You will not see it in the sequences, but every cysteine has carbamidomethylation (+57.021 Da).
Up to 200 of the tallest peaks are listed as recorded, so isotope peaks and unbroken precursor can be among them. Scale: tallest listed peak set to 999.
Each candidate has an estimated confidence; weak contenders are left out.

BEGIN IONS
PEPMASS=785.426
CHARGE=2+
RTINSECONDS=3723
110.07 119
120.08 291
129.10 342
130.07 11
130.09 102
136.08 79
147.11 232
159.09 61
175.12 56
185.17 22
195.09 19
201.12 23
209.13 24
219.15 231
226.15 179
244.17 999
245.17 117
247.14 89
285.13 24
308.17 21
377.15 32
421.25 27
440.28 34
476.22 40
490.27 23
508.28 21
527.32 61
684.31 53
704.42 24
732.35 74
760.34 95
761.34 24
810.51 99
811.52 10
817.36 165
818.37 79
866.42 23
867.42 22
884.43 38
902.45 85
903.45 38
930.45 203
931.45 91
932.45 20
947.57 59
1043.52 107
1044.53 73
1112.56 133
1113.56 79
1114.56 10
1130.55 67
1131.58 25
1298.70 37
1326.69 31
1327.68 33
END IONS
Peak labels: Imm-H (110.07); Imm-F (120.08); y1-H2O (129.10); y1-NH3 (130.09); y1 (147.11); internal-HG (195.09); internal-IS (201.12); a2 (219.15); y2-H2O (226.15); y2 (244.17); y2+i (245.17); b2 (247.14); internal-FH (285.13); internal-HGL (308.17); internal-NDF (377.15); internal-HGLI (421.25); y4 (440.28); b4 (476.22); y5 (527.32); a6 (732.35); b6 (760.34); y8 (810.51); y8+i (811.52); b7 (817.36); b7+i (818.37); a8 (902.45); a8+i (903.45); b8 (930.45); b8+i (931.45); b8+2i (932.45); y9 (947.57); b9 (1043.52); b9+i (1044.53); b10-H2O (1112.56); b10-H2O+i (1113.56); b10-H2O+2i (1114.56); b10 (1130.55); a12 (1298.70); b12 (1326.69)
Call: FVNDFHGLISPVPK (near certain)
Modified residues: none; Elemental formula: C75H112N18O19; Calculated mass: 1568.8351 Da; Matched intensity: 89%; Bond coverage: 10 of 13; Protein: Peroxisomal membrane protein 11E (PEX11E, Q84JW1); Precursor neutral mass: 1568.837 Da

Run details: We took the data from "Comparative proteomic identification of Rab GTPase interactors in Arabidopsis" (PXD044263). The sample analysed here came from Arabidopsis thaliana. Recorded for this sample: strain: Col-0; material: roots; treatment: naphthyl acetic acid; dose: 5 µM; time: 3 days after treatment (17 days growth); medium: 0.3x Murashige and Skoog, 1% sucrose, liquid; extract: anti-GFP co-immunoprecipitation of crosslinked microsomes. Enzymatic digestion was performed using trypsin. Analysis was carried out on Q Exactive.